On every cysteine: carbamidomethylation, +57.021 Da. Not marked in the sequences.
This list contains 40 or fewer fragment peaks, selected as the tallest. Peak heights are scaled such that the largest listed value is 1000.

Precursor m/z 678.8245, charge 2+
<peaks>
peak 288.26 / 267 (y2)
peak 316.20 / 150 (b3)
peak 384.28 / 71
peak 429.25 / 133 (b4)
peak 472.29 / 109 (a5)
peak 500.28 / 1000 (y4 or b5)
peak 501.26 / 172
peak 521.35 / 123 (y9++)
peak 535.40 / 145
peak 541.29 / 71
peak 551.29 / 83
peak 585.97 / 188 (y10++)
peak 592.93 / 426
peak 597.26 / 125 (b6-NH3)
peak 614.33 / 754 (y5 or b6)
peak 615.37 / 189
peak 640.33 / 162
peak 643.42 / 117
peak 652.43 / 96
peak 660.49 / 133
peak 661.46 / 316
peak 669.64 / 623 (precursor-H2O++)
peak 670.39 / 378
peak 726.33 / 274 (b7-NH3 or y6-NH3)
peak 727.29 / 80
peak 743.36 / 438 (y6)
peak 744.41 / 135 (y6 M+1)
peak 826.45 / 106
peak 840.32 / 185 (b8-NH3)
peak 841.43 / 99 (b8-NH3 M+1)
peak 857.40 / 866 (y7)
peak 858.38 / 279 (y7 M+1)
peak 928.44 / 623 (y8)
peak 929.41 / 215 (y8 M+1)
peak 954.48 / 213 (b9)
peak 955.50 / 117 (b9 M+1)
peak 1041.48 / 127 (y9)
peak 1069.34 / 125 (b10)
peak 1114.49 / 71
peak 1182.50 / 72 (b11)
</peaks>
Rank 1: GEEIANENPDIR, secure, 99%
Mods: none; Calculated mass: 1355.6317 Da; Stretches of unproven order: G1-E2, E7-P9

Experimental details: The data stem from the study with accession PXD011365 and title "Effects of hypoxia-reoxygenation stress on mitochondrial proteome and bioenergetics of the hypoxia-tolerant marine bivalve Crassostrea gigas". Origin (species): Magallana gigas. Sample details: material: gill mitochondria; extract: phosphoprotein-enriched mitochondrial proteins. Peptides were generated by digestion with trypsin. Expect fragment mass errors of up to 0.5 m/z.